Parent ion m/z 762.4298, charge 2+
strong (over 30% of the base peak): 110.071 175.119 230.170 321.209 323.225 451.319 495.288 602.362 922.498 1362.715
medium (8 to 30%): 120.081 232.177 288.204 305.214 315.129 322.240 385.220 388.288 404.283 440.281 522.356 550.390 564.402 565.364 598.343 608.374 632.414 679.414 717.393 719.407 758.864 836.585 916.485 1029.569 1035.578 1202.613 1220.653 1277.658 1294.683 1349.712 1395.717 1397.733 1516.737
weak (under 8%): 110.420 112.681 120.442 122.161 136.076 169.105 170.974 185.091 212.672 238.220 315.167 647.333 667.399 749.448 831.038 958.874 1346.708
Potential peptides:
1. [+304.2071]-W[+3.9949]IAQDLSNLR: 90%
Modifications: a TMTpro tag on the N-terminus and oxidation to kynurenine on W1
Calculated monoisotopic mass: 1522.8428 Da
Precursor error: +1.5 ppm
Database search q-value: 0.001
Protein: Prostamide/prostaglandin F synthase (Prxl2b, Q9DB60)
Observed mass: 1522.845 Da
Interpreted peaks: y1 (175.12) | y2 (288.20) | y5 (602.36) | y6 (717.39) | y8 (916.49) | y9 (1029.57) | b1 (495.29) | b2 (608.37) | b3 (679.41) | b5 (922.50) | b6 (1035.58) | y3-NH3 (385.22) | int. AQD (315.13) | int. LSN (315.17) | cleaved tag (305.21)

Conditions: The sample derives from Mus musculus. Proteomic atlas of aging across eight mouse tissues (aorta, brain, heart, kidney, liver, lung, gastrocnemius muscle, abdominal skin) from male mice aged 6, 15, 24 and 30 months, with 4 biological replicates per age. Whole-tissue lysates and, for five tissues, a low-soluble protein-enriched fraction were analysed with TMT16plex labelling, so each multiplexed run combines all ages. Experimental condition: strain: C57BL/6J; genotype: wild type; mixed in run: ages 6, 15, 24 and 30 months. Proteins were cut into peptides with trypsin. The spectra were recorded on Orbitrap Fusion Lumos.